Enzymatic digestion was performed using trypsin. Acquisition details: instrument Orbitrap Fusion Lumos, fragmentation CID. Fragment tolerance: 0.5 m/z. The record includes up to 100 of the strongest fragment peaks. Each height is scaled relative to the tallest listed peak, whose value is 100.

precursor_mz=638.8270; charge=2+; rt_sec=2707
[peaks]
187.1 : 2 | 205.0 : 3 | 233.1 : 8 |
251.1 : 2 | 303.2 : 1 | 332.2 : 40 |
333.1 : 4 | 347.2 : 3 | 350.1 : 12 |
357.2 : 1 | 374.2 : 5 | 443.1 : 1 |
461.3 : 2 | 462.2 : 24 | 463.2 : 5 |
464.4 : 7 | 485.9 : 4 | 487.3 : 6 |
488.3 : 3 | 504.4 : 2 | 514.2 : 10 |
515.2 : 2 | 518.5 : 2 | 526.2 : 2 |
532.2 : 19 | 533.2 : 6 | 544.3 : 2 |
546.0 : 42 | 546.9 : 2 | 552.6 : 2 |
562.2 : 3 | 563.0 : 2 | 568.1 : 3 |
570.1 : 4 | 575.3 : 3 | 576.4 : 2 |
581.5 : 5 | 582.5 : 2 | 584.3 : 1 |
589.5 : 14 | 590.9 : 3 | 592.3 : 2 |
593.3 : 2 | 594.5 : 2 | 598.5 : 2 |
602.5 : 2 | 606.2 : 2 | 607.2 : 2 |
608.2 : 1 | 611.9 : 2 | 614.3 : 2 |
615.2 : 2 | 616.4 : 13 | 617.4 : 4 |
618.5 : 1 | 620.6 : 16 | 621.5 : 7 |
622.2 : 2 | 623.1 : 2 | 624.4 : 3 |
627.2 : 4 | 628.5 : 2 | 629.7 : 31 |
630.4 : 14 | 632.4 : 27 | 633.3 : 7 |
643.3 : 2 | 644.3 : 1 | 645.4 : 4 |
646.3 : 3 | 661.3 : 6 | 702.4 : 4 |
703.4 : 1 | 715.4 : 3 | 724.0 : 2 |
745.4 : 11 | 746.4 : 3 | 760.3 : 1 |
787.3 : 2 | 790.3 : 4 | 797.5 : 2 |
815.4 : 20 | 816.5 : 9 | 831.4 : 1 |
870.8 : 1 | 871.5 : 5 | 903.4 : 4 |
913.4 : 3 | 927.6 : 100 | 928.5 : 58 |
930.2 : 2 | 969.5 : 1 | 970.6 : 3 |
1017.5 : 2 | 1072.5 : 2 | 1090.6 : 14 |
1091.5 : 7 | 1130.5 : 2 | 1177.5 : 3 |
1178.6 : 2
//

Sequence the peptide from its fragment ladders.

The precursor at m/z 638.8270, charge 2+, has a neutral mass of 1275.639 Da.

y-ion series, C-terminus onward, starting at 19.018 (water plus a proton):
y? 374.2: +355.2 = residues left unassigned
y? 487.3: +113.1 = L/I
y? 616.4: +129.1 = E
y? 715.4: +99.0 = V
y? 927.6: +212.2 = tentatively D + P, or L/I + V, order unknown
y? 1090.6: +163.0 = maybe Y
y? 1177.5: +86.9 = S
Delta mass, final y ion to intact peptide (MH+): 99.1 = V

Take a proton (1.007) as the start and read the b series from the N-terminus:
b? 350.1: +349.1 = tentatively W + Y, order unknown
b? 562.2: +212.1 = tentatively D + P, or L/I + V, order unknown
b? 661.3: +99.1 = V
b? 790.3: +129.0 = E
b? 903.4: +113.1 = L/I
b? 1017.5: +114.1 = N
b? 1130.5: +113.0 = L/I
Remaining mass between the last b ion and MH+ - H2O: 128.1 = K/Q

Together the steps give VS<163.0><212.1>VELNL(K/Q), with each open stretch written as its mass. L stands for leucine or isoleucine, which have the same mass.

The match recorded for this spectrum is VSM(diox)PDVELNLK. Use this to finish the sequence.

M(diox) accounts for the 163.0 gap (calc. 163.030).
PD accounts for the 212.1 gap (calc. 212.080).
Peptide mass: 1275.638 Da (calculated).

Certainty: 0.90
Assignments: 374.2 [y3]; 487.3 [y4]; 616.4 [y5]; 715.4 [y6]; 927.6 [y8]; 464.4 [y8^2]; 1090.6 [y9]; 546.0 [y9^2]; 1177.5 [y10]; 589.5 [y10^2]; 350.1 [b3]; 562.2 [b5]; 661.3 [b6]; 790.3 [b7]; 903.4 [b8]; 1017.5 [b9]; 1130.5 [b10]; 332.2 [b3-H2O]; 544.3 [b5-H2O]; 643.3 [b6-H2O]; 629.7 [p-H2O^2]; 617.4 [y5 iso1]; 928.5 [y8 iso1]; 1091.5 [y9 iso1]; 1178.6 [y10 iso1]